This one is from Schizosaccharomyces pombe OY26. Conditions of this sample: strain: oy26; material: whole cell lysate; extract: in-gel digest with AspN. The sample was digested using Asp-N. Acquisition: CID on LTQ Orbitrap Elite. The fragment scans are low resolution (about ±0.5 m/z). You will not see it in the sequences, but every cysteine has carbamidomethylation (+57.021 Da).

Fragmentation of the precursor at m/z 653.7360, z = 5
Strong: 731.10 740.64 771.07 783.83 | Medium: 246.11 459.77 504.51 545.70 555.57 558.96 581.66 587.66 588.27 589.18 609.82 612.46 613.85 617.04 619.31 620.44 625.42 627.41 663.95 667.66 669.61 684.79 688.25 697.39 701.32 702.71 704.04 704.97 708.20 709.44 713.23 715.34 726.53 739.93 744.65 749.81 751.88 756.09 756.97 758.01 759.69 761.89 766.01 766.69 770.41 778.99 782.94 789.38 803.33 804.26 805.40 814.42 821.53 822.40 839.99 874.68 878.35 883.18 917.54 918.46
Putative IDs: {"DACAVKCIELVNKYLKRAVDNGKDEEAR": 0.99}
Modifications: only the fixed ones
Monoisotopic mass: 3263.6391 Da
Cleavages seen: 4 of 27
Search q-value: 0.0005
Protein: Alcohol dehydrogenase 4 (adh4, Q09669)
Residues: 256-283
Organism: Schizosaccharomyces pombe
Interpreted peaks: {"y17+++": 669.61, "y5": 619.31, "y18+++": 702.71, "b8++ or y8++": 459.77, "y2": 246.11}